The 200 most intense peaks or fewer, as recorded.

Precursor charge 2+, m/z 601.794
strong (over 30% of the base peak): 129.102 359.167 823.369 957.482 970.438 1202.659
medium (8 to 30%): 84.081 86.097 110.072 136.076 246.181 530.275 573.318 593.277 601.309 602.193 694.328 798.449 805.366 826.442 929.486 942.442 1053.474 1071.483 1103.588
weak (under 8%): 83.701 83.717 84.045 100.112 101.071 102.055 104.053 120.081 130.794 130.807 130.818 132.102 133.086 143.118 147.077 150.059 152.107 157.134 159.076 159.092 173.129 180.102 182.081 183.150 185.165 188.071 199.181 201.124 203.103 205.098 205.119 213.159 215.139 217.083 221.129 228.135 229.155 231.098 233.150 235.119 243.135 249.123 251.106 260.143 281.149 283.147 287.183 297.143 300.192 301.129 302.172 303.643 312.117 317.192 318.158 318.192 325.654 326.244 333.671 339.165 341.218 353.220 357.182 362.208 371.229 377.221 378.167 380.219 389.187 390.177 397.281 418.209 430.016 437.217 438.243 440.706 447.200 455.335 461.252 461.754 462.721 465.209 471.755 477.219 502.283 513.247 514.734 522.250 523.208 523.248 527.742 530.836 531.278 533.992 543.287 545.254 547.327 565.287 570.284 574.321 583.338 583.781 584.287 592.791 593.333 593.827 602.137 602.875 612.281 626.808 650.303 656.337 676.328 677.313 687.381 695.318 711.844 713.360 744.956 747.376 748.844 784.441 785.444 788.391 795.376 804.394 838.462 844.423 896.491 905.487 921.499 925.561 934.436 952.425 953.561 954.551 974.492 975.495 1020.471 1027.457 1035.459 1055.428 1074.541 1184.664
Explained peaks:
- 132.10: y1
- 233.15: y2
- 380.22: y3
- 844.42: y7
- 359.17: b3
- 593.28: b5
- 297.14: b5²⁺
- 694.33: b6
- 823.37: b7
- 970.44: b8
- 1071.48: b9
- 215.14: y2-H2O
- 362.21: y3-H2O
- 805.37: b7-H2O
- 952.43: b8-H2O
- 1053.47: b9-H2O
- 565.29: a5
- 795.38: a7
- 942.44: a8
- 592.79: parent-H2O²⁺
- 378.17: internal TEF
- 465.21: internal PHTE
- 612.28: internal PHTEF
- 84.05: Imm-E-H2O
- 86.10: Imm-L/I
- 102.06: Imm-E
- 110.07: Imm-H
- 120.08: Imm-F
Interpretation: SRDPHTEFTL
Certainty: 99%
Molecular formula: C52H79N15O18
Monoisotopic mass: 1201.5728 Da
Explained intensity: 33%
Protein: Collagen alpha-1(XII) chain (COL12A1, Q99715)
Location: 485-494
Taxon: Homo sapiens
Order not fixed by the main ion series: S1-D3, P4-H5
Likely interfering peptide: RLGEAEGLMKV, charge 2, m/z 601.83; its peaks: y2 246.18, y3 377.22, y5 547.33, b6 656.34, b7 713.36, b8 826.44, b9 957.48

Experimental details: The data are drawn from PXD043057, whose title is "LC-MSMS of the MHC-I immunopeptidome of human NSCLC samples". The specimen is from Homo sapiens. Experimental condition: material: lung tumor tissue; clinical group: non-small cell lung carcinoma; extract: MHC class I immunoprecipitation (W6/32), eluted peptides. Measurement was carried out with no protease digestion. Analysis was carried out on orbitrap.